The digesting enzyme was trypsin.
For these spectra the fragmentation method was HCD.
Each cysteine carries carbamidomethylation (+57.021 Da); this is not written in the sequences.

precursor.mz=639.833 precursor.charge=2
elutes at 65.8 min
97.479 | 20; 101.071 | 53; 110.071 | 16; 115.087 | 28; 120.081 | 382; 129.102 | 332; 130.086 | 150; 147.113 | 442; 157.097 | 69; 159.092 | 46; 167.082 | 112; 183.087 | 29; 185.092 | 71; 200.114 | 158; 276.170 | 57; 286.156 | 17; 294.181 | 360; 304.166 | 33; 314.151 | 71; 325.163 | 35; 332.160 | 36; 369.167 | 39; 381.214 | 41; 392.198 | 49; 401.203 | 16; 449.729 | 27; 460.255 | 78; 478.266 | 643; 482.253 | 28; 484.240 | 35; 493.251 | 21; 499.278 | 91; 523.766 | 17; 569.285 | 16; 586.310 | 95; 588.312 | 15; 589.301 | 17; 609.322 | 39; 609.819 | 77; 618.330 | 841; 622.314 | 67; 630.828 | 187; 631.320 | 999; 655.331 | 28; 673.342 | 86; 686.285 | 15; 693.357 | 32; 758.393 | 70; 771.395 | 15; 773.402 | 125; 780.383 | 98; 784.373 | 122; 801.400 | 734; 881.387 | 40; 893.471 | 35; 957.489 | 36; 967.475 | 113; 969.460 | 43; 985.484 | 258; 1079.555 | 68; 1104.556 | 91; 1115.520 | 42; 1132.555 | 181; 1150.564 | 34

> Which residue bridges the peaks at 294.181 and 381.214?
The residue mass of serine (S) is 87.032, which matches the gap of 87.033.

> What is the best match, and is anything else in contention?
(carb)-RWLSSQPSFK (very high, 99%)

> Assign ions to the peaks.
147.113,y1
294.181,y2
381.214,y3
478.266,y4
693.357,y6
780.383,y7
893.471,y8
1079.555,y9
200.114,b1
499.278,b3
586.310,b4
673.342,b5
801.400,b6
401.203,b6^2
449.729,b7^2
985.484,b8
493.251,b8^2
1132.555,b9
129.102,y1-18
130.086,y1-17
276.170,y2-18
460.255,y4-18
588.312,y5-18
589.301,y5-17
369.167,b2-17
482.253,b3-17
569.285,b4-17
655.331,b5-18
784.373,b6-17
392.198,b6-18^2
967.475,b8-18
484.240,b8-18^2
1115.520,b9-17
773.402,a6
957.489,a8
1104.556,a9
630.828,p-18^2
631.320,p-17^2
157.097,internal PS-28
167.082,internal PS-18
185.092,internal PS
314.151,internal PSF-18
332.160,internal PSF
101.071,imm. Q
120.081,imm. F
159.092,imm. W

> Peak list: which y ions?
y1, y2, y3, y4, y6, y7, y8 and y9.

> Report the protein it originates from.
Cyclin-T1 (CCNT1, O60563), residues 333 to 342.

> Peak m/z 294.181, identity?
It is y2 at m/z 294.181: the last 2 residues (FK), charge 1+.